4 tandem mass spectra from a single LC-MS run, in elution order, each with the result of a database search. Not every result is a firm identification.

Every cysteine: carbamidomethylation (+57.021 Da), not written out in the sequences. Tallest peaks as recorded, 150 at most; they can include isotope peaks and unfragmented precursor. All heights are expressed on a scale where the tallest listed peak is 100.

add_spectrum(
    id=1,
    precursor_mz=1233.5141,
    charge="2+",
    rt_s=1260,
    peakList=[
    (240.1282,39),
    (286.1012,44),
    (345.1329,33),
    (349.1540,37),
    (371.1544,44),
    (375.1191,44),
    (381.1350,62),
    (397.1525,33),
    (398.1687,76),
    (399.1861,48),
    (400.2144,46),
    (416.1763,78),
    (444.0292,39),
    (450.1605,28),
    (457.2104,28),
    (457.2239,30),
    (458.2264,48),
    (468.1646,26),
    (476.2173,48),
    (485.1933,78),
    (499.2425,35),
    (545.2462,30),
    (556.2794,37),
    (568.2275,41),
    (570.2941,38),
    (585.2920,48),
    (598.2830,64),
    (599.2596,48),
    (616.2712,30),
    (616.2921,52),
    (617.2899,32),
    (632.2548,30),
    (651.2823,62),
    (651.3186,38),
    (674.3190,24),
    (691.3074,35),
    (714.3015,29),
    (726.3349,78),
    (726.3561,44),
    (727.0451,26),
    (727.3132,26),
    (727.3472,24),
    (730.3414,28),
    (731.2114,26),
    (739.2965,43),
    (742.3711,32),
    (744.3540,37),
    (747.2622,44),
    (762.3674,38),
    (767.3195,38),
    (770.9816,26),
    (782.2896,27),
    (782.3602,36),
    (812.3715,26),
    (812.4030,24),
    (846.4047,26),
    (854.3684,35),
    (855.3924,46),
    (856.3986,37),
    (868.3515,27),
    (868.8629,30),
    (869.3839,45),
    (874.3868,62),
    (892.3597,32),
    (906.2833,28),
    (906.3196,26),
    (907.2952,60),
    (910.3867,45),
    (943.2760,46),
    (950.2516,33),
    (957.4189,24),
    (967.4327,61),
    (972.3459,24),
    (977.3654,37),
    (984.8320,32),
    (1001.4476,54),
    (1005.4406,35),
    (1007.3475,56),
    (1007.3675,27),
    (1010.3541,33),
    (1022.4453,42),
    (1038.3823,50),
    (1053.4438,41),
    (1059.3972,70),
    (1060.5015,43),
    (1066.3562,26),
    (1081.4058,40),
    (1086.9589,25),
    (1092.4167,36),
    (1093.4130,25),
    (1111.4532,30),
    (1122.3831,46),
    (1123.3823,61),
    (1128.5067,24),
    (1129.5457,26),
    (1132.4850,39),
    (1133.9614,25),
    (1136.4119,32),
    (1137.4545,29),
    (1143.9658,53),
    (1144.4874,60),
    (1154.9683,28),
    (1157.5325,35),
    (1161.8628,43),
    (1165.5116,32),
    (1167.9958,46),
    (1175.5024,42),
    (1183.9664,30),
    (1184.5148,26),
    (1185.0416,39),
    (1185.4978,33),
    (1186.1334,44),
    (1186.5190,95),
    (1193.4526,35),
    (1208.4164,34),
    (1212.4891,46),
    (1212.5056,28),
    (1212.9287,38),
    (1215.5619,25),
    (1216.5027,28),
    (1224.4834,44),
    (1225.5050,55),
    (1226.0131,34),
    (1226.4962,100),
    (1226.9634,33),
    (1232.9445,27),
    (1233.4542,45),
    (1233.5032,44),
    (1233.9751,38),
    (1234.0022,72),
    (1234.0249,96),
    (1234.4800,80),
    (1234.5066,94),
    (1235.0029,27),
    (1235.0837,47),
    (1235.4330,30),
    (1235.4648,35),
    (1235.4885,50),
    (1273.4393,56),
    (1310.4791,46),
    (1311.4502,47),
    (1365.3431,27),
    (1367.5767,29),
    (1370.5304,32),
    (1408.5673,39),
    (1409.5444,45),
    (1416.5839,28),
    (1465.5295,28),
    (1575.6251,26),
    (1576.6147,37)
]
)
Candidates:
1) AQESSIQEQGVTSNTSDSESS(ph)SK (outside chance, 10%)
2) AQESSIQEQGVTSNTSDSES(ph)SSK (outside chance, 10%)
3) AQESSIQEQGVTSNTSDS(ph)ESSSK (outside chance, 10%)
4) AQESSIQEQGVTSNTSDSESSS(ph)K (outside chance, 5%)
5) something unlisted (favoured, 65%)
The site of the modification is ambiguous.
Annotated peaks for the first candidate:
398.1687  b4-H2O
416.1763  b4
485.1933  b5-H2O
598.2830  b6-H2O
599.2596  b6-NH3
616.2921  b6
617.2899  b6 isotope
726.3349  b7-H2O
727.3132  b7-NH3
744.3540  b7
855.3924  b8-H2O
856.3986  b8-H2O isotope
906.3196  y8
1001.4476  b9
1007.3475  y9
1129.5457  a11
1133.9614  y21++
1157.5325  b11
1184.5148  p-H3PO4++
1208.4164  y11
1224.4834  p-H2O++
1233.5032  p++
1234.0022  p++ isotope
1234.5066  p++ 2nd isotope
1235.0029  p++ 3rd isotope
1367.5767  y14-H3PO4
1408.5673  y13
1575.6251  y15-H2O
1576.6147  y15-NH3

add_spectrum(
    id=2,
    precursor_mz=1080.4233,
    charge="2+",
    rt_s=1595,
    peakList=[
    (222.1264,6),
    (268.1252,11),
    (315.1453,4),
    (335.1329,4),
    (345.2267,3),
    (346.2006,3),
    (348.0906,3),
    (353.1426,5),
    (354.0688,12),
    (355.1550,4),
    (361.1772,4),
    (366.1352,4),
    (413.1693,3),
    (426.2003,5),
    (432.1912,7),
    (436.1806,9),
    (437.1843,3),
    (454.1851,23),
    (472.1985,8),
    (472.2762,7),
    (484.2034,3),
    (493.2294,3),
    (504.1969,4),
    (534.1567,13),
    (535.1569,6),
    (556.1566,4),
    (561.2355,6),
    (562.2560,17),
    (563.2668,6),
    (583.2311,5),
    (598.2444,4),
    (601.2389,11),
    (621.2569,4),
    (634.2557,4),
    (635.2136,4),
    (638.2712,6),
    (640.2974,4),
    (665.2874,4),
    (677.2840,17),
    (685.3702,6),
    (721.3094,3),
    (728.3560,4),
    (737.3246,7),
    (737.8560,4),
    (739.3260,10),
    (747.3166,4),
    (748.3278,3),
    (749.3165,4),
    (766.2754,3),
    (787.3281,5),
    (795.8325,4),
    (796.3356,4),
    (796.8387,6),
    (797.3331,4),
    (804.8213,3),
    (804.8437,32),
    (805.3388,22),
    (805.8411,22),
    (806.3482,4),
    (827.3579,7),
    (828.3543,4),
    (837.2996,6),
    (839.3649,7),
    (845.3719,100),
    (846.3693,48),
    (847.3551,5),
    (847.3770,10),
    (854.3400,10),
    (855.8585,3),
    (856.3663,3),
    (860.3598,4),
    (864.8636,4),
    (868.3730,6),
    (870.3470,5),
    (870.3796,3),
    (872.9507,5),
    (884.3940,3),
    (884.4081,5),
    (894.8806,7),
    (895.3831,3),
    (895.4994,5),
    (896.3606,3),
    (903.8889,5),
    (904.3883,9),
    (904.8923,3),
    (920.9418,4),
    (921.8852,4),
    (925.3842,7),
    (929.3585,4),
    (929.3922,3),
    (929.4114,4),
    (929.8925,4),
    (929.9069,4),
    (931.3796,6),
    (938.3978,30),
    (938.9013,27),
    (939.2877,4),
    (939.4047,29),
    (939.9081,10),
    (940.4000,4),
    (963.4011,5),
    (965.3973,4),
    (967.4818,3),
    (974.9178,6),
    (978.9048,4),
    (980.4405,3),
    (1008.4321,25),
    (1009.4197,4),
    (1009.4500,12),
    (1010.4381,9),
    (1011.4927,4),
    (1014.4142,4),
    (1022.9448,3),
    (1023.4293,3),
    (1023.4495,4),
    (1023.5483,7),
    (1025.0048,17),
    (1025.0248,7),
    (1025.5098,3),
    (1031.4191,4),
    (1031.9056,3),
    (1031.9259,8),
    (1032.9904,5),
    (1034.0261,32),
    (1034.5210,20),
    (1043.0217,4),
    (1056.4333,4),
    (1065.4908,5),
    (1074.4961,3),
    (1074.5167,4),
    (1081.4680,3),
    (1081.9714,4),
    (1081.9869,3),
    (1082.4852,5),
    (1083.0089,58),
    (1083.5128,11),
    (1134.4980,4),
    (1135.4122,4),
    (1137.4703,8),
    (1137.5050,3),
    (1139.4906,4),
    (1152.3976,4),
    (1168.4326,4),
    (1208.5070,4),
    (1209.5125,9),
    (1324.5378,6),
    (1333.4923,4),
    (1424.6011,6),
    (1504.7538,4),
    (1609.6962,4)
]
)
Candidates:
1) DASPTPS(ph)TDAEYPAN(deam)GSGADR (favoured, 80%)
2) something unlisted (outside chance, 20%)
Annotated peaks:
353.1426  b4-H2O
361.1772  y3
454.1851  b5-H2O
472.1985  b5
562.2560  y6
638.2712  b7-H3PO4
677.2840  y7
739.3260  b8-H3PO4
747.3166  y15-H3PO4++
795.8325  y16-H3PO4++
796.3356  y16-H3PO4++ isotope
796.8387  y16-H3PO4++ 2nd isotope
797.3331  y16-H3PO4++ 3rd isotope
827.3579  y9-H2O
828.3543  y9-H2O isotope
837.2996  b8
845.3719  y9
846.3693  y9 isotope
847.3770  y9 2nd isotope
854.3400  b9-H3PO4
894.8806  y18-H3PO4++
895.3831  y18-H3PO4++ isotope
925.3842  b10-H3PO4
938.3978  y19-H3PO4++
938.9013  y19-H3PO4++ isotope
939.4047  y19-H3PO4++ 2nd isotope
939.9081  y19-H3PO4++ 3rd isotope
1008.4321  y10
1031.4191  p-H3PO4++
1031.9259  p-H3PO4++ isotope
1137.4703  y11
1152.3976  b11
1208.5070  y12
1424.6011  y14

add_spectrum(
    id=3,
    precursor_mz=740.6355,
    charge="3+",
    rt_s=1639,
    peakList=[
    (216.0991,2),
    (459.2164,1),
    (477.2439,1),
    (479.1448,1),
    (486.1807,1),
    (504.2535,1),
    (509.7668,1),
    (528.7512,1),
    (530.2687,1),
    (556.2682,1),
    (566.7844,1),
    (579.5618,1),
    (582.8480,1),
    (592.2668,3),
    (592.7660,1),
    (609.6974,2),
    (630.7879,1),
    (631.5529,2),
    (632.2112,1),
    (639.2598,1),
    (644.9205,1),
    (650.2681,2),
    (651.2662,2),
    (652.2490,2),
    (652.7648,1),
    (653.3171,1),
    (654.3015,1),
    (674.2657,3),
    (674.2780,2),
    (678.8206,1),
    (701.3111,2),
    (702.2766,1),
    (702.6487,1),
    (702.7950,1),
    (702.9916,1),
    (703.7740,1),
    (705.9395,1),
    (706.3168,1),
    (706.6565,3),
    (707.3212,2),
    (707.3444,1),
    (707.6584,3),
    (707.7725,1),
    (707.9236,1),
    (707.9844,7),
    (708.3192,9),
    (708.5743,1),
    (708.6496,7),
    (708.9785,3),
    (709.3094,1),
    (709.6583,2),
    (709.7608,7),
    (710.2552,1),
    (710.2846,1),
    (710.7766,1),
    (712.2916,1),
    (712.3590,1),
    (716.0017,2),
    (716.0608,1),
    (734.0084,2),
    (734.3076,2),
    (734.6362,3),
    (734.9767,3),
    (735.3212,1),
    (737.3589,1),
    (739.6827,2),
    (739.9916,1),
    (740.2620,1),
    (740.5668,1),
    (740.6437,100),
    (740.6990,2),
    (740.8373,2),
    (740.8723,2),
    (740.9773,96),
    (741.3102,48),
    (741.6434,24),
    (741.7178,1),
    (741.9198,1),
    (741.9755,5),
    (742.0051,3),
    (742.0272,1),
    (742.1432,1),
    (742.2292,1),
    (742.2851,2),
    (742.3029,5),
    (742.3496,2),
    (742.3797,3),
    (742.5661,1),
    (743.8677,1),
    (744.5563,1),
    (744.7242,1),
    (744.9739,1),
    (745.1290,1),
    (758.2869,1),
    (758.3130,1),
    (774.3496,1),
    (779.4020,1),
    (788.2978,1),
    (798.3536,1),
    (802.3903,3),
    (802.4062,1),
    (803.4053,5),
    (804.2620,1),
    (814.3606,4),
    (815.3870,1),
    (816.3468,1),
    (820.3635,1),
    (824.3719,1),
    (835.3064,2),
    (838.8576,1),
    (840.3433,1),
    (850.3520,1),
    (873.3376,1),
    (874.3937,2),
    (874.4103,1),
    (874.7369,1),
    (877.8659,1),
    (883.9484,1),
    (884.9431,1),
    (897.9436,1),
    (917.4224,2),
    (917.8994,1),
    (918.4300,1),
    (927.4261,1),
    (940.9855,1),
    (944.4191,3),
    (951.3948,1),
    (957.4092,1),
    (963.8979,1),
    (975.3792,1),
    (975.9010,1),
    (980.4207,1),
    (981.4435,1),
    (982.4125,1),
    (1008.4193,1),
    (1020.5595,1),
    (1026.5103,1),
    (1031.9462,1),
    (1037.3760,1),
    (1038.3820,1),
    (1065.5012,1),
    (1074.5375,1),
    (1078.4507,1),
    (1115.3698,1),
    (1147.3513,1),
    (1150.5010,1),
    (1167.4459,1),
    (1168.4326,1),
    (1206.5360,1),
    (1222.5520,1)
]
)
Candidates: none found

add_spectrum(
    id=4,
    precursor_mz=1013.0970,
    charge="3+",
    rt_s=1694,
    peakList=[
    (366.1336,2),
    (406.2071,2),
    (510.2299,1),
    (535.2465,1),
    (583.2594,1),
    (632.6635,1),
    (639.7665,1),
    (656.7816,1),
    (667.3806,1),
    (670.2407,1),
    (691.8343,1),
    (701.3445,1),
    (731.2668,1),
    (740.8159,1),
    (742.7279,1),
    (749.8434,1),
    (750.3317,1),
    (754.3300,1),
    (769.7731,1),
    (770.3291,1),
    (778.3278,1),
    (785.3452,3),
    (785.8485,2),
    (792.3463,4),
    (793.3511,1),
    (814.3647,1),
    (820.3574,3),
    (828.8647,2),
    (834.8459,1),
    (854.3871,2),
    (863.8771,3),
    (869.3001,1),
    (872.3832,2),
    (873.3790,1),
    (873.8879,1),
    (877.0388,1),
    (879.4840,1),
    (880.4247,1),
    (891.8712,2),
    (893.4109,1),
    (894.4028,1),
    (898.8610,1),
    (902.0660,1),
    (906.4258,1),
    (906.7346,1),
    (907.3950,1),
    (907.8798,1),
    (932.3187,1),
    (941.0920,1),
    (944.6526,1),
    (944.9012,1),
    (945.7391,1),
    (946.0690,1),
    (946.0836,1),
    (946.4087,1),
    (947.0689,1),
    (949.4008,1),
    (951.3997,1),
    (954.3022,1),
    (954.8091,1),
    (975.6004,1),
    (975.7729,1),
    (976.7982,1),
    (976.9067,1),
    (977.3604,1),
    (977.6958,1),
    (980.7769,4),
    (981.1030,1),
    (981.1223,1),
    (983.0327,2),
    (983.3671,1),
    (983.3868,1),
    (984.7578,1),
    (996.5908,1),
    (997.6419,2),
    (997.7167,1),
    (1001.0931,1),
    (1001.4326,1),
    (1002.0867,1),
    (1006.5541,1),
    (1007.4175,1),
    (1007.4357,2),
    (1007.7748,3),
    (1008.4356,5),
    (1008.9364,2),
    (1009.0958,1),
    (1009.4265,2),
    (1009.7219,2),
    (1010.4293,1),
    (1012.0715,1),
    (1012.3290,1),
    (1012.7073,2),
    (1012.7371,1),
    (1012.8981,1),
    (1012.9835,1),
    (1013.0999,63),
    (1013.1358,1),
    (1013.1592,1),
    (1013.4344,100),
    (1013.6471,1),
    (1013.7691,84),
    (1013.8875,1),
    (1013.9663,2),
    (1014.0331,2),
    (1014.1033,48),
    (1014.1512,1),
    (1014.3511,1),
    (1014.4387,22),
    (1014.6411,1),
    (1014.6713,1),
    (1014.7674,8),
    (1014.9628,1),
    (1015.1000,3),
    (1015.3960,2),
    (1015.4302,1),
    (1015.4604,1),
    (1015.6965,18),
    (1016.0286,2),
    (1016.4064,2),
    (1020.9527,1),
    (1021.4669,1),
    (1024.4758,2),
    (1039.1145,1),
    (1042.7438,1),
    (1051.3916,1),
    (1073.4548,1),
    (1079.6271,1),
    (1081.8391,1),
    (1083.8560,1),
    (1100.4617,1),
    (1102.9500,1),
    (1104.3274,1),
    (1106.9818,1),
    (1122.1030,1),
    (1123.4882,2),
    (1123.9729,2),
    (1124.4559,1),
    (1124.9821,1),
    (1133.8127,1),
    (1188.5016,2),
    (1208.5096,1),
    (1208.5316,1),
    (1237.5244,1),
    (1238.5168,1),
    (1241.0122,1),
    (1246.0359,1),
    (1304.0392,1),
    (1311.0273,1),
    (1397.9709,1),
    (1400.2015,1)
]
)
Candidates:
1) TTPDHAPLS(ph)PQSSVASSGSEQTEEQGSSR (uncertain, 45%)
2) T(ph)TPDHAPLSPQSSVASSGSEQTEEQGSSR (outside chance, 15%)
3) TT(ph)PDHAPLSPQSSVASSGSEQTEEQGSSR (outside chance, 10%)
4) something unlisted (outside chance, 30%)
The site of the modification is ambiguous.
Annotated peaks for the first candidate:
406.2071  y4
656.7816  b12++
740.8159  b14-H2O++
749.8434  b14++
770.3291  y15++
785.3452  b15++
785.8485  b15++ isotope
792.3463  y7
793.3511  y7 isotope
820.3574  b16-NH3++
828.8647  b16++
854.3871  y17-H2O++
863.8771  b17-NH3++
872.3832  b17++
891.8712  b18-H2O++
893.4109  y8
945.7391  y27+++
946.0690  y27+++ isotope
946.4087  y27+++ 2nd isotope
1007.4357  p-NH3+++
1007.7748  p-NH3+++ isotope
1013.0999  p+++
1013.4344  p+++ isotope
1013.7691  p+++ 2nd isotope
1021.4669  y9
1102.9500  y21++
1123.4882  b22++
1208.5096  b11-NH3
1237.5244  y11

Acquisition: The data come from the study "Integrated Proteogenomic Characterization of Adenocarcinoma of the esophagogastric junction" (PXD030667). Sample: Homo sapiens. Proteogenomic study of adenocarcinoma of the esophagogastric junction (AEG), profiling the proteome and phosphoproteome of tumor tissues and paired normal adjacent tissues from 103 untreated patients. Tumor versus normal differences and proteomic subtypes of tumors were examined. The digesting enzyme was trypsin. The peptides were measured on autoflex.